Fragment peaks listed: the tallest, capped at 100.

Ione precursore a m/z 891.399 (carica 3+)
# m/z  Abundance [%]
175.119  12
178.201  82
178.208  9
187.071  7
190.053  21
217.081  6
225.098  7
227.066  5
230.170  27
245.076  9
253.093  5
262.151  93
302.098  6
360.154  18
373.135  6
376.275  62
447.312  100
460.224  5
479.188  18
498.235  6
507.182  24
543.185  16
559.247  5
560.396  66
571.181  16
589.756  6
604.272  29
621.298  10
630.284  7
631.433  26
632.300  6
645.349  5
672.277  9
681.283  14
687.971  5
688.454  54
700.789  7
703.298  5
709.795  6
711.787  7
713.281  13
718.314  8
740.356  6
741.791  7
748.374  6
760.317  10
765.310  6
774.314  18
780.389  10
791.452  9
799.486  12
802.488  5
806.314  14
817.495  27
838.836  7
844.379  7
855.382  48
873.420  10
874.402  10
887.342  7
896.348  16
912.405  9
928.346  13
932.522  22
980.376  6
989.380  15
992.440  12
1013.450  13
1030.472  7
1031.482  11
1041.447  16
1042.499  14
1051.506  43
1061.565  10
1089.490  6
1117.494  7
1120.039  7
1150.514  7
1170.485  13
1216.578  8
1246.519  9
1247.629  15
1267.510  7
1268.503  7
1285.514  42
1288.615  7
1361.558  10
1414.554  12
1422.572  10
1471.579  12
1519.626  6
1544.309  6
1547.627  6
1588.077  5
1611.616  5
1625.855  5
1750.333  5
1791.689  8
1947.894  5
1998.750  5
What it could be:
- (+42.01)-M(+15.99)EDHPVREEEDGEEDEGALAK(+229.16) [99%]
Mods: acetylation on the N-terminus, oxidation on M1 and a TMT 6/10/11-plex tag on K21; Formula: C106[13C]4H171N28[15N]O46S; Calculated monoisotopic mass: 2671.1758 Da; Matched intensity: 45%; Protein match: RILP-like protein 2 (Rilpl2, Q99LE1); Location: 1-21; Taxon: Mus musculus; Order taken from the database: E2-D3, P5-D11
Fragment ions: 190.053 b1, 230.170 whole tag, 302.098 internal EDG, 373.135 internal DEGA, 376.275 y1, 447.312 y2, 479.188 internal EDHP, 507.182 b4-CH4SO, 543.185 a4, 560.396 y3, 571.181 b4, 631.433 y4, 688.454 y5, 703.298 b6-CH4SO, 713.281 b11++, 740.356 internal PVREEE, 741.791 b12++, 799.486 y6-H2O, 806.314 b13++, 817.495 y6, 928.346 b15++, 932.522 y7, 1042.499 y17-H2O++, 1051.506 y17++, 1061.565 y8, 1117.494 b9-CH4SO, 1120.039 y18++, 1247.629 y10, 1361.558 b11-CH4SO, 1547.627 b13-CH4SO, 1611.616 b13, 1791.689 b15-CH4SO

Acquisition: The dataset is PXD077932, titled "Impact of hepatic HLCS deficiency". organism=Mus musculus. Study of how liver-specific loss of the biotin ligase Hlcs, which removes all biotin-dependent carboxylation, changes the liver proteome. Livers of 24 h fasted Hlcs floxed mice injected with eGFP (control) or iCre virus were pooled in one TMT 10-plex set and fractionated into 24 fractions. The sample: run type: fraction series; material: liver; genotype: Hlcs floxed; time: 24 h fasted; tmt mix: eGFP-injected control and iCre-injected Hlcs liver knockout; fraction: 12. The digestion used trypsin. The spectra come from Orbitrap Fusion Lumos, and fragmentation was by HCD.